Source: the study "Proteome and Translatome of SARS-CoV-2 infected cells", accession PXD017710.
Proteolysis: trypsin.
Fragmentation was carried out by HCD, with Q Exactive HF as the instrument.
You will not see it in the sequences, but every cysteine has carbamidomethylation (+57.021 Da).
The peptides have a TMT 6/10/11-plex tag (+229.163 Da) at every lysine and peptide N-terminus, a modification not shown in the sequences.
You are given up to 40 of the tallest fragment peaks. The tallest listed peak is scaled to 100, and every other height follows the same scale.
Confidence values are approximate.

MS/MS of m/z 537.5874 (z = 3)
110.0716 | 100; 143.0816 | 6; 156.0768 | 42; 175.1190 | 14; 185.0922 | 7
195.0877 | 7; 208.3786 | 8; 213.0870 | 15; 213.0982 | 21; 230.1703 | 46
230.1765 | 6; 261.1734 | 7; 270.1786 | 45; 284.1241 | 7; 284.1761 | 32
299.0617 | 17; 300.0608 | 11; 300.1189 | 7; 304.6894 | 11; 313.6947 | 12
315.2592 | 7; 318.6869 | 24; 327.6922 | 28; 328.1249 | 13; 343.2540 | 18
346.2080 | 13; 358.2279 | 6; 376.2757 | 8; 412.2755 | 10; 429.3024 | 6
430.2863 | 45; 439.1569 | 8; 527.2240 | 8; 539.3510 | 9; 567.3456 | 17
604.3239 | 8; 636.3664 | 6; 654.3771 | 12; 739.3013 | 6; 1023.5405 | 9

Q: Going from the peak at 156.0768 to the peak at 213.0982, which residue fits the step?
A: Spacing 57.0214 -> glycine (G), residue mass 57.0215.

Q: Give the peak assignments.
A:
156.0768  y1
213.0982  y2
328.1249  y3
527.2240  y5
739.3013  y7
343.2540  b1
430.2863  b2
567.3456  b3
284.1761  b3++
654.3771  b4
327.6922  b4++
195.0877  y2-H2O
439.1569  y4-NH3
412.2755  b2-H2O
636.3664  b4-H2O
318.6869  b4-H2O++
315.2592  a1
539.3510  a3
185.0922  int SP
213.0870  int PD
284.1241  int PDA
300.1189  int SPD
110.0716  imm(H)
230.1703  intact tag

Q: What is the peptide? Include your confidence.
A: LSHSMSPDAQDGH
How sure: 0.99

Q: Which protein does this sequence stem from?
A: Cordon-bleu protein-like 1 (COBLL1, Q53SF7), residues 1116 to 1128.

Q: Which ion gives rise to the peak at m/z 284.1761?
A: The ion b3++ accounts for m/z 284.1761: the first 3 residues (LSH), charge 2+.